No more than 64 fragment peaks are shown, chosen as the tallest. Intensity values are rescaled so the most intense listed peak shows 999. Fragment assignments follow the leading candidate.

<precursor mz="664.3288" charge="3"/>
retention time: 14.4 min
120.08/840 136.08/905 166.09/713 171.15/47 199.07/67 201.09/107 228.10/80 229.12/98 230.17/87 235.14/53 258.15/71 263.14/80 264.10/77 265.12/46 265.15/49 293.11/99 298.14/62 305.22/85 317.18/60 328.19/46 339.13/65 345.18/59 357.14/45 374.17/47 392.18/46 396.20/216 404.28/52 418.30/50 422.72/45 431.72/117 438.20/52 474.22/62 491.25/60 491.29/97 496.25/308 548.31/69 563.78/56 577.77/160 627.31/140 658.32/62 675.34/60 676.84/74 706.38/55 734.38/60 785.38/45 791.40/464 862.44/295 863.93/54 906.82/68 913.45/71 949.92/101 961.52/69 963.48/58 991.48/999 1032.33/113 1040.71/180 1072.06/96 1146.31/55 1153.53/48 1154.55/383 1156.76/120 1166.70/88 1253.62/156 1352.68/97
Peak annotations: 991.48 b7+, 136.08 Y immonium, 120.08 F immonium, 166.09 y1+, 791.40 b5+, 1154.55 b8+, 862.44 b6+, 1253.62 b9+, 201.09 AE internal, 293.11 EY internal, 229.12 VE internal, 491.29 b1+, 1352.68 b10+, 263.14 YV internal, 258.15 TGV internal, 548.31 b2+, 658.32 precursor-H2O+++, 491.25 EYVV internal, 734.38 b4+, 963.48 a7+, 235.14 YV-CO internal, 265.15 y2+, 265.12 EY-CO internal, 328.19 VVE internal
Candidates, best first: {"(+304.21)-WGDAGAEYVVESTGVF": "99%"}
Formula: C85[13C]7H132N18[15N]2O29; Calculated monoisotopic mass: 1989.9645 Da; Matched intensity: 64%; Bonds covered: 11 of 15; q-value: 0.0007; From protein: Glyceraldehyde-3-phosphate dehydrogenase (GAPDH, P04406); Measured neutral mass: 1989.965 Da; Order not shown by the fragments: D3-A4, E11-G14

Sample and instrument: Species sampled: Homo sapiens. The sample: run type: fraction series; material: spinal cord tissue; extract: high-pH reversed-phase peptide fraction; fraction: 60. Peptides were generated by digestion with trypsin. Which instrument and fragmentation? Orbitrap Astral and HCD.